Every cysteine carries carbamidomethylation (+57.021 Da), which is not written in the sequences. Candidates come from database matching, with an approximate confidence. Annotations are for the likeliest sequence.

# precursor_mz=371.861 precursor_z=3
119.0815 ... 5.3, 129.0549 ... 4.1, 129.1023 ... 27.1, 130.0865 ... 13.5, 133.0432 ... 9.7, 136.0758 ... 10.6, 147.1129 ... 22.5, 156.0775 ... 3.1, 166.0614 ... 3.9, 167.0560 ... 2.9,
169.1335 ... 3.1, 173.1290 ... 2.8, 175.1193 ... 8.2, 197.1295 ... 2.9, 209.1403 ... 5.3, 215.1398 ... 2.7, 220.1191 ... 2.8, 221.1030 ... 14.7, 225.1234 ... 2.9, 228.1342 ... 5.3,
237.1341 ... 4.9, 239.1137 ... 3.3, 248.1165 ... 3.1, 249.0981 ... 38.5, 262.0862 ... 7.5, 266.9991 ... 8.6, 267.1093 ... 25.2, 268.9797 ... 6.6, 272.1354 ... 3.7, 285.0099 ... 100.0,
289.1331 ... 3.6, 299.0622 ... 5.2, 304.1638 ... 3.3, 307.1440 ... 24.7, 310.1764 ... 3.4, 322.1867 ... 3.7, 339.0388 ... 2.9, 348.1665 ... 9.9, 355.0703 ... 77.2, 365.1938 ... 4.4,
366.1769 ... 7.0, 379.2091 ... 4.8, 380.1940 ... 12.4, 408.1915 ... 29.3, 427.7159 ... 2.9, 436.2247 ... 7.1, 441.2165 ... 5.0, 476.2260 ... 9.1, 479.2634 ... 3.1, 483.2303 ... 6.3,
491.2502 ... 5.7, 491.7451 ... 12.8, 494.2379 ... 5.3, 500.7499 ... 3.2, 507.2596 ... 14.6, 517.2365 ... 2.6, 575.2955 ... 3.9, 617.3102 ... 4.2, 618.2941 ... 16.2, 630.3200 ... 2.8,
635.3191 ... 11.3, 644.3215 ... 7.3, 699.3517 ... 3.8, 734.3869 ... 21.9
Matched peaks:
mz,ion
147.11,y1
307.14,y2
408.19,y3
507.26,y4
635.32,y5
734.39,y6
436.22,y7++
500.75,y8++
380.19,b3
479.26,b4
304.16,b5++
129.10,y1-H2O
130.09,y1-NH3
289.13,y2-H2O
617.31,y5-H2O
618.29,y5-NH3
427.72,y7-NH3++
491.75,y8-H2O++
225.12,b2-H2O
215.14,a2
365.19,internal-HVQ
366.18,internal-Q[Deamidated]HV
494.24,internal-Q[Deamidated]HVQ
133.04,immonium C(cam)
Likeliest peptide: IQ[Deamidated]HVQVTCK (0.98)
Theoretical neutral mass: 1112.5648 Da
Share of listed intensity explained: 38%
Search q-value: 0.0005
Precursor neutral mass: 1112.561 Da
Order taken from the database: none

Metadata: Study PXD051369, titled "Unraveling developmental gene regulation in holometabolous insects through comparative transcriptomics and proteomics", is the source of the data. The sample was sourced from Bombyx mori. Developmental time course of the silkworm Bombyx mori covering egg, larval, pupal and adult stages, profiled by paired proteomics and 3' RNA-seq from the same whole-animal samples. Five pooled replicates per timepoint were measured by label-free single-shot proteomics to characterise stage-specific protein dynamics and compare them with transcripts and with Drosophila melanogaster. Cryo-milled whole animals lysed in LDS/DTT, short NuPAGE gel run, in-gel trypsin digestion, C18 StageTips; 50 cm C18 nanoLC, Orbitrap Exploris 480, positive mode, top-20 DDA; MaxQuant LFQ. Conditions of this sample: material: whole animal; time: egg, freshly laid (white); stage: egg. Digestion protease: trypsin. Spectra from Orbitrap Exploris 480, fragmentation method HCD.